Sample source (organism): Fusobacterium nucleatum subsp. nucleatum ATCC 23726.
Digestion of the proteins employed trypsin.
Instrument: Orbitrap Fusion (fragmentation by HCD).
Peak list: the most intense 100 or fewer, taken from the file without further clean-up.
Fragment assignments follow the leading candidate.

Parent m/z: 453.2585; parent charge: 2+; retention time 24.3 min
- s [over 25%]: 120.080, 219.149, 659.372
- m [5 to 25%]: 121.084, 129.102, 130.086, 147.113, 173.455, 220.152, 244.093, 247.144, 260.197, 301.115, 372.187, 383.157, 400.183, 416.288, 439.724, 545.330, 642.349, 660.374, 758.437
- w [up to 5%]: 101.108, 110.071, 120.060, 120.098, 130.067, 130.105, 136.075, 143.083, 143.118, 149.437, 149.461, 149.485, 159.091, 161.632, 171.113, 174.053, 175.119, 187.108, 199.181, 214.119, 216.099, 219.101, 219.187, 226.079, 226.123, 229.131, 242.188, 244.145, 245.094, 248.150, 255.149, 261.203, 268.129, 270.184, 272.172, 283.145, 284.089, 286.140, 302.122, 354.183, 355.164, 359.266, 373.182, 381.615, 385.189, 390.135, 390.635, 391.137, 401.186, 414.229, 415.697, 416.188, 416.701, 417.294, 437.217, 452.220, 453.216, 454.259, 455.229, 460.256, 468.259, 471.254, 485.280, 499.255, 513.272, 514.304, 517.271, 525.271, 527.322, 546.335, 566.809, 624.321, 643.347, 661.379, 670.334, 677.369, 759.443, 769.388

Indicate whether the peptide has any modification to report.
None to report.

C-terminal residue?
Lysine (K).

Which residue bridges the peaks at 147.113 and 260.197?
Difference 113.084, in line with leucine or isoleucine (L/I) (residue mass 113.084).

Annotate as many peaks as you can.
y1	147.11
y2	260.20
y3	359.27
y4	416.29
y5	545.33
y6	659.37
y7	758.44
b2	247.14
y1-H2O	129.10
y1-NH3	130.09
y2-H2O	242.19
y5-H2O	527.32
y6-NH3	642.35
b2-H2O	229.13
a2	219.15
int. VN	214.12
int. NE-CO	216.10
int. NE	244.09
int. EGV-H2O	268.13
int. EGV	286.14
int. NEG	301.12
int. VNEG	400.18
immonium K	101.11
immonium F	120.08
immonium F M+1	121.08
y1-H2O M+1	130.11
a2 M+1	220.15
int. NE M+1	245.09
b2 M+1	248.15
y2 M+1	261.20
int. VNEG M+1	401.19
y4 M+1	417.29
y5 M+1	546.34
y6-NH3 M+1	643.35
y6 M+1	660.37
y6 M+2	661.38
y7 M+1	759.44

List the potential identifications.
  FVNEGVLK, probability 99%

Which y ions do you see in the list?
y1, y2, y3, y4, y5, y6 and y7.

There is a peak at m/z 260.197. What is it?
The peak at m/z 260.197 belongs to y2, i.e. the last 2 residues (LK), charge 1+.

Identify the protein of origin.
Serine/threonine protein kinase (HMPREF0397_2114, D5RFX9), residues 417 to 424.